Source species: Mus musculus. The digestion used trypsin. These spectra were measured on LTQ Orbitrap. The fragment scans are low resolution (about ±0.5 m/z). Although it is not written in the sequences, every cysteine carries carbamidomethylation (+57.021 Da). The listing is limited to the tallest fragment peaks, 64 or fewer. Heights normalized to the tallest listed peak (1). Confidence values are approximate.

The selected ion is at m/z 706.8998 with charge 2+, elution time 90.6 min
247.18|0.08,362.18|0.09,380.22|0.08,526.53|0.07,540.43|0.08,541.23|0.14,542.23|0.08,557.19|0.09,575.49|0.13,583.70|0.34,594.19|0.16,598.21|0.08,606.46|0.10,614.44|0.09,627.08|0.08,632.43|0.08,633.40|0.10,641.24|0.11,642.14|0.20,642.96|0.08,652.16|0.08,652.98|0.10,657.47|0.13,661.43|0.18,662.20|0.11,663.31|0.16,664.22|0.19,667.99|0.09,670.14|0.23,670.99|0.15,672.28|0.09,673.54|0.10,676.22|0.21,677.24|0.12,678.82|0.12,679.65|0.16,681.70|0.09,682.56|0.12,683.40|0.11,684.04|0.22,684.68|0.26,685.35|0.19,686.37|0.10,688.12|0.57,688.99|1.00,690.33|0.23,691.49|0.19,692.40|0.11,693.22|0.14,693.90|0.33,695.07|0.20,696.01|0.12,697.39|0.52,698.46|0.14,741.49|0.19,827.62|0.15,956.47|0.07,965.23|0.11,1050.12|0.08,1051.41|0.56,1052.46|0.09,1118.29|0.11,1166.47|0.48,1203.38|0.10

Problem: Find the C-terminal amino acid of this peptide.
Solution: K (lysine).

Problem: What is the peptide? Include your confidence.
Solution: VFDPNVFTIGLGK(+6.02)
P(correct): 99%

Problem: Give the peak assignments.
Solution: 380.22 is y4, 594.19 is y6, 741.49 is y7, 1051.41 is y10, 526.53 is y10^2+, 1166.47 is y11, 583.70 is y11^2+, 657.47 is y12^2+, 247.18 is b2, 672.28 is b6, 1203.38 is b11, 1052.46 is y10 iso1